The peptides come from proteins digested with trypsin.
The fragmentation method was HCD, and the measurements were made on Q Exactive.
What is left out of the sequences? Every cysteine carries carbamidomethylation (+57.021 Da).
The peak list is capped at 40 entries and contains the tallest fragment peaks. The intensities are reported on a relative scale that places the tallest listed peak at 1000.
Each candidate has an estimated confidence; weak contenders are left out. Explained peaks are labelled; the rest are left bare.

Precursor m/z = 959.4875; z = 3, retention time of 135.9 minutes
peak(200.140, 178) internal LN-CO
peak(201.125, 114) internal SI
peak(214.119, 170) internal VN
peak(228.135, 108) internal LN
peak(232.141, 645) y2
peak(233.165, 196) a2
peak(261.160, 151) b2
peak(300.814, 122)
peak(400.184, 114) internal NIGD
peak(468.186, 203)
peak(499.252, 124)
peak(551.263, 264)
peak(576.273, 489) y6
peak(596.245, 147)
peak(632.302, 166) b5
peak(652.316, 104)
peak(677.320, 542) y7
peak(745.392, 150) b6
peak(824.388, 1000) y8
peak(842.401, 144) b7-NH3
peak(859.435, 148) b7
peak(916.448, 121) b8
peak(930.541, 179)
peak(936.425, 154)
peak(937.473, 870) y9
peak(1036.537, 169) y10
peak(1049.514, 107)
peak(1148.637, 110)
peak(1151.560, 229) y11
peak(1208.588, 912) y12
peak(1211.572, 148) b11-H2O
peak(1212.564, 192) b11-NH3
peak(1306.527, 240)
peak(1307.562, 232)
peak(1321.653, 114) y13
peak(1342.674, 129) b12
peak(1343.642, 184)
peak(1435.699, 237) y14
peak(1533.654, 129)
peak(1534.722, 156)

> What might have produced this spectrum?
LFENQLNGPESIVNIGDVLFTGTADGR (confidence 99%)

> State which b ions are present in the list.
b2, b5, b6, b7, b8 and b12.

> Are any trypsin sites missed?
The peptide contains none.

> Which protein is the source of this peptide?
Adipocyte plasma membrane-associated protein (Apmap, Q7TP48), residues 54 to 80; the same sequence is also encoded elsewhere (other genes: 1).

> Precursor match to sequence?
From the calculated m/z, 959.4857, an error of +1.9 ppm follows.